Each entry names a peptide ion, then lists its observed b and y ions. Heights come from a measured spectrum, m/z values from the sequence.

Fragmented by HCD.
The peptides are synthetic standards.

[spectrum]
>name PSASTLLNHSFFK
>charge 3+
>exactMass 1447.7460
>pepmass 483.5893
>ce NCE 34
#M/Z|intensity|Ion
147.11|999|y1
185.09|512|b2
221.13|92|y3^2
256.13|163|b3
294.18|545|y2
441.25|283|y3
461.24|99|b9^2
528.28|505|y4
557.29|120|b6
597.32|279|y10^2
665.34|332|y5
779.38|520|y6
892.47|680|y7
1005.55|344|y8
1106.60|142|y9
1193.63|207|y10

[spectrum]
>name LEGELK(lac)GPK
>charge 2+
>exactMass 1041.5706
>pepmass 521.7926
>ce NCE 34
#M/Z|intensity|Ion
147.11|98|y1
243.13|215|b2
244.17|94|y2
251.16|13|y4^2
300.16|41|b3
301.19|279|y3
429.20|11|b4
501.30|172|y4
614.39|164|y5
743.43|48|y6
800.45|999|y7
929.49|391|y8

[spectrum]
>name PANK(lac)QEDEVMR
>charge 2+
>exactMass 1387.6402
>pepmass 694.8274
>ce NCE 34
#M/Z|intensity|Ion
169.10|489|b2
175.12|730|y1
283.14|409|b3
306.16|160|y2
306.16|160|b5^2
325.15|14|y5^2
405.23|182|y3
483.26|218|b4
534.27|448|y4
553.76|70|y8^2
610.78|51|y9^2
611.31|57|b5
649.30|332|y5
740.36|32|b6
778.34|641|y6
855.38|60|b7
906.40|999|y7
984.43|23|b8
1083.50|21|b9
1106.51|527|y8
1220.56|823|y9
1291.59|705|y10

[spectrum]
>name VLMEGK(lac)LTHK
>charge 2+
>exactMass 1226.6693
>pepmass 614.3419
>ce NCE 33
#M/Z|intensity|Ion
147.11|133|y1
213.16|635|b2
284.17|187|y2
344.20|60|b3
378.22|30|y6^2
385.22|166|y3
442.75|32|y7^2
498.30|109|y4
508.27|283|y8^2
564.81|142|y9^2
698.42|48|y5
755.44|548|y6
843.46|27|b7
884.48|622|y7
1015.52|999|y8
1128.61|148|y9

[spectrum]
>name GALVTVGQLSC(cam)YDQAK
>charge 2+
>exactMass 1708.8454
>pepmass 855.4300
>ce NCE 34
#M/Z|intensity|Ion
129.07|165|b2
147.11|550|y1
218.15|192|y2
242.15|999|b3
341.22|131|b4
346.21|198|y3
442.27|202|b5
624.30|179|y5
784.33|138|y6
871.36|410|y7
984.45|229|y8
1169.53|687|y10
1268.59|162|y11
1369.64|266|y12